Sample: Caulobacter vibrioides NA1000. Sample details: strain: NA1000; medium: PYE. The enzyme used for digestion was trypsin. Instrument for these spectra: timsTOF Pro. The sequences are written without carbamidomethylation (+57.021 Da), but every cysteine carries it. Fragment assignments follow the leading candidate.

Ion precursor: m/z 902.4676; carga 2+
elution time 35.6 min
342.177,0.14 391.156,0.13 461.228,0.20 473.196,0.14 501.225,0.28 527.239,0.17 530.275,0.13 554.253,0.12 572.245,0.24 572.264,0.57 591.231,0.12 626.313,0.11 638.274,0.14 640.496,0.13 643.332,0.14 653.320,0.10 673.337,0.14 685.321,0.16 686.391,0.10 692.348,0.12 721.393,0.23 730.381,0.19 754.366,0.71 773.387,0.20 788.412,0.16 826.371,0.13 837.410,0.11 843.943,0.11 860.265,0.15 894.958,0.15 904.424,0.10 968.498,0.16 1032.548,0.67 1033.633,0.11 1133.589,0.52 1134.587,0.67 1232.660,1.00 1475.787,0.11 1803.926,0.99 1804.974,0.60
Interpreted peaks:
721.39	y7
1032.55	y10 +PVD
1133.59	y11 +T
1232.66	y12 +V
788.41	y16²⁺
501.23	b5
572.26	b6 +A
968.50	b10
554.25	b6-H2O
653.32	b7-H2O
754.37	b8-H2O
342.18	int. NGAV
1134.59	y11 isotope
Best hit: VETNGAVTPVDAVAYAAR [high, 90%]
Calculated mass: 1802.9163 Da | Mass error: +2.4 ppm | Share of listed intensity explained: 51% | Bond coverage: 7 of 17 | Peptide ends: one end was not made by the enzyme | Order not shown by the fragments: V1-E2, T3-G5, P9-V10, A12-R18